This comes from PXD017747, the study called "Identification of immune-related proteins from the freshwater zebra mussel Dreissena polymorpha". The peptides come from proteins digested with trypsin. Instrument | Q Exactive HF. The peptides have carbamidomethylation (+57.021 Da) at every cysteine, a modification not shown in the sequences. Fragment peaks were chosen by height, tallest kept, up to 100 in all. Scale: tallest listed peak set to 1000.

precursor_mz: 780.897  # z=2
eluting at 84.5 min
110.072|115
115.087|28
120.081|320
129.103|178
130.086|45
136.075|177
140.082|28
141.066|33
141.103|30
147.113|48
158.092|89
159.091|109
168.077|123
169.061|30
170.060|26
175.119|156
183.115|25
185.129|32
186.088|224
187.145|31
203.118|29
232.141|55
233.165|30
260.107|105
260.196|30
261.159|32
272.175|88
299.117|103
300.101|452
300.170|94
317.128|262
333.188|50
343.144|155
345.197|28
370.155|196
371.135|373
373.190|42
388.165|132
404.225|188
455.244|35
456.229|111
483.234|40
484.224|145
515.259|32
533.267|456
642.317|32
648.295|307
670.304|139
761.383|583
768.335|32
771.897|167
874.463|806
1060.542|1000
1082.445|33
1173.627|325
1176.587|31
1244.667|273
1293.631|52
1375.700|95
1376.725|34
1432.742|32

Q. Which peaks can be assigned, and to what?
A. a2 (158.09), immonium W (159.09), b2-H2O (168.08), b2-NH3 (169.06), y1 (175.12), int. AL (185.13), b2 (186.09), y2 (232.14), int. GMA (260.11), int. LW-CO (272.18), b3-H2O (299.12), b3-NH3 (300.10), int. LW (300.17), b3 (317.13), y3 (333.19), b4-H2O (370.16), b4-NH3 (371.14), int. GMAL (373.19), b4 (388.17), y4 (404.23), b5-H2O (483.23), b5-NH3 (484.22), y5-H2O (515.26), y5 (533.27), y6 (648.30), b6-NH3 (670.30), y7 (761.38), precursor-H2O^2 (771.90), y8 (874.46), y9 (1060.54), y10 (1173.63), y11 (1244.67), y12 (1375.70)

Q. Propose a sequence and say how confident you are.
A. QGMALWLLDEATGR
Conf.: 99%

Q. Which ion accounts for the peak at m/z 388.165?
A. Ion b4 is the peak at m/z 388.165: the first 4 residues (QGMA), charge 1+.

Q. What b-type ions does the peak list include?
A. b2, b3 and b4.

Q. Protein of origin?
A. Carboxypeptidase regulatory-like domain-containing protein (DPMN_005284, A0A9D4MSY7), residues 367 to 380 (not unique: other genes encoding it, 1).

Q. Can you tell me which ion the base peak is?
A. The signal at m/z 1060.542 corresponds to y9, namely the last 9 residues (WLLDEATGR), charge 1+.